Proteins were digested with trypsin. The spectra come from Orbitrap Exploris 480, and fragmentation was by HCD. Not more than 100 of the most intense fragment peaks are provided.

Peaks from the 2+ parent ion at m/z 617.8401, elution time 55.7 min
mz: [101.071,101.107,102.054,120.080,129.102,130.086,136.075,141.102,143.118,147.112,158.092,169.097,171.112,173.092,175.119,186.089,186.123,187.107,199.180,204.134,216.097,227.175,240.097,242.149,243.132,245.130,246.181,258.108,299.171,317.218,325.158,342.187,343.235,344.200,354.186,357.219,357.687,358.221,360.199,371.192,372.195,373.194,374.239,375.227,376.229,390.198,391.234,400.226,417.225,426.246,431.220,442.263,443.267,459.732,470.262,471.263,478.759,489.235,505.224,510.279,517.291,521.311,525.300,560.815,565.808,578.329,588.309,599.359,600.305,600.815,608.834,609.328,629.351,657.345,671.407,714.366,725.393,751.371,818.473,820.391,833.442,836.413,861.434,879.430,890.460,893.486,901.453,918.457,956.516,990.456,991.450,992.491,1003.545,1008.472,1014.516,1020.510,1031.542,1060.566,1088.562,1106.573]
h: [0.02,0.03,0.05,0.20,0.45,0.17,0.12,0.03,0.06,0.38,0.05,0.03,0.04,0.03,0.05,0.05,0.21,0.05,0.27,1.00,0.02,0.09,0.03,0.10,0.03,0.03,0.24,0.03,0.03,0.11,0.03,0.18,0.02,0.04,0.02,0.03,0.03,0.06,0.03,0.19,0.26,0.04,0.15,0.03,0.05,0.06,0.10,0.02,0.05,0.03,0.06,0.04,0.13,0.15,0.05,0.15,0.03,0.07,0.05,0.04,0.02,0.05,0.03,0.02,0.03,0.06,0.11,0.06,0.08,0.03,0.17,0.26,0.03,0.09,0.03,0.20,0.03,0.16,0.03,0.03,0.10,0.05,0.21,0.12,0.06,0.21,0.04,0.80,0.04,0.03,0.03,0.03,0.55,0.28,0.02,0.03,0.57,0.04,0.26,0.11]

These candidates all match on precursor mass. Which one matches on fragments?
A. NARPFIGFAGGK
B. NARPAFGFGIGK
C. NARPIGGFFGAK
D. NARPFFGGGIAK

NARPAFGFGIGK, listed as B. b and y ions matched in the spectrum: 9 for A, 22 for B, 7 for C and 7 for D.

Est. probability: 99%
Peaks accounted for:
- y1, 147.112
- y2, 204.134
- y3, 317.218
- y4, 374.239
- y5, 521.311
- y6, 578.329
- y7, 725.393
- y9, 893.486
- y10(2+), 525.300
- y11(2+), 560.815
- b2, 186.089
- b3, 342.187
- b5, 510.279
- b6, 657.345
- b7, 714.366
- b7(2+), 357.687
- b8, 861.434
- b8(2+), 431.220
- b9, 918.457
- b9(2+), 459.732
- b10, 1031.542
- b11, 1088.562
- y1-18, 129.102
- y1-17, 130.086
- y2-18, 186.123
- y2-17, 187.107
- b3-17, 325.158
- b10-17, 1014.516
- a2, 158.092
- a6, 629.351
- a8, 833.442
- a9, 890.460
- a10, 1003.545
- a11, 1060.566
- prec-18(2+), 608.834
- prec-17(2+), 609.328
- int PA-28, 141.102
- int GI-28, 143.118
- int PA, 169.097
- int GI, 171.112
- imm. K, 101.107
- imm. F, 120.080